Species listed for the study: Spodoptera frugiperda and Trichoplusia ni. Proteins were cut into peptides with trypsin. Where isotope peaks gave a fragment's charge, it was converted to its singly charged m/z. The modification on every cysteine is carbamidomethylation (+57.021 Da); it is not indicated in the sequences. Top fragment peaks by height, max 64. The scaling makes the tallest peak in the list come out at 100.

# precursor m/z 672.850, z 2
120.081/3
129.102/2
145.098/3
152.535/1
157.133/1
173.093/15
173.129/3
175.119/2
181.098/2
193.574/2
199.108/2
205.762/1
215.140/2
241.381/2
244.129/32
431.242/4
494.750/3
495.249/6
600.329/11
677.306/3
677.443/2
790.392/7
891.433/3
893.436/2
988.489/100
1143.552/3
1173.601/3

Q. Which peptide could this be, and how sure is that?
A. TAALPTLMDQQR
Assignment confidence: confident

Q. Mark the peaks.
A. 988.489 [y8]; 244.129 [b3]; 173.093 [b2]; 790.392 [y6]; 431.242 [y3]; 145.098 [a2]; 891.433 [y7]; 494.750 [y8++]; 677.306 [y5]; 215.140 [int(TL)]; 199.108 [int(PT)]; 175.119 [y1]; 181.098 [int(PT-H2O)]

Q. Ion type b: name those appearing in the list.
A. b2 and b3.

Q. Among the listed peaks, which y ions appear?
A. y1, y3, y5, y6, y7 and y8.

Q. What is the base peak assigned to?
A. Ion: y8. m/z: 988.489. Corresponds to the last 8 residues (PTLMDQQR), charge 1+.

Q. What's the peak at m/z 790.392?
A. The peak at m/z 790.392 comes from y6, that is, the last 6 residues (LMDQQR), charge 1+.